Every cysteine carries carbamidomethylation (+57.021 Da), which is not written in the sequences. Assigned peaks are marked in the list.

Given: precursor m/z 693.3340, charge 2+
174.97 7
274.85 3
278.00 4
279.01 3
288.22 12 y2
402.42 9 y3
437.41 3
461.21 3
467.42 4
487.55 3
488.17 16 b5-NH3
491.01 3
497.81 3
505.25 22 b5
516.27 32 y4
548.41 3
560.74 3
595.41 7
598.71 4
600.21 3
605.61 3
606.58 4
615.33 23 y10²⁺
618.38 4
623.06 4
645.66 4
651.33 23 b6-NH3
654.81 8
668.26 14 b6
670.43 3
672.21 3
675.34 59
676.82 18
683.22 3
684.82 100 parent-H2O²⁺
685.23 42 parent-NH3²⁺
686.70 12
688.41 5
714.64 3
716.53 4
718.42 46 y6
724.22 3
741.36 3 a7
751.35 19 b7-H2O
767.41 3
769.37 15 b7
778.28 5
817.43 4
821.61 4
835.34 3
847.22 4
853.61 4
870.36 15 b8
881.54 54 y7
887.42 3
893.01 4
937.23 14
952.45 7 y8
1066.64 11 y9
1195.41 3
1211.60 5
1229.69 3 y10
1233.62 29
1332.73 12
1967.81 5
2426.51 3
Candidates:
1. GVYNAYTTNNLR 0.99
Theoretical neutral mass: 1384.6735 Da
Error: -14.5 ppm
Explained intensity: 61%
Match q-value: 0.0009
From protein: Fumarate hydratase class I (fumA, A0A975BU05)
Protein positions: 132-143
Species: Desulfonema magnum
Observed mass: 1384.653 Da
Order not fixed by the main ion series: G1-V2, L11-R12

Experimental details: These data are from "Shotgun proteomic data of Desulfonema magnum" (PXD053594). The sample is from Desulfonema magnum str. Montpellier. Cleavage enzyme: trypsin. The measurements were made on Bruker Daltonics amaZon series. MS2 resolution: low (0.5 m/z tolerance).